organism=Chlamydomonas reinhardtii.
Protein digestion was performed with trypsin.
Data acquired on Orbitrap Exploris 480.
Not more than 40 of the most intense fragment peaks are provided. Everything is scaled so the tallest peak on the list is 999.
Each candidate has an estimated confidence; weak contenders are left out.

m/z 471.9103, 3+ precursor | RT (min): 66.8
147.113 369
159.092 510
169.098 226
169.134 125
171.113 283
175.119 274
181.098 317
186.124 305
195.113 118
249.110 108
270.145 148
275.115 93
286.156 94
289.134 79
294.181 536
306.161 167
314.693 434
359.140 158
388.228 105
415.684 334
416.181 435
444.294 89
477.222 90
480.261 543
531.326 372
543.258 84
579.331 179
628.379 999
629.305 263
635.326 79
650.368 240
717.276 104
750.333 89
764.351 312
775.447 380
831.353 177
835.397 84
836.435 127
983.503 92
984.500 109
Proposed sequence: SGTK[+57.0215]FGEAVWFK (moderate)
Observed mass: 1412.709 Da
Assigned peaks:
147.113  y(1) +K
294.181  y(2) +F
480.261  y(3) +W
579.331  y(4) +V
650.368  y(5) +A
836.435  y(7) +GE
983.503  y(8) +F
835.397  b(8)
159.092  imm(W)
984.500  y(8) iso1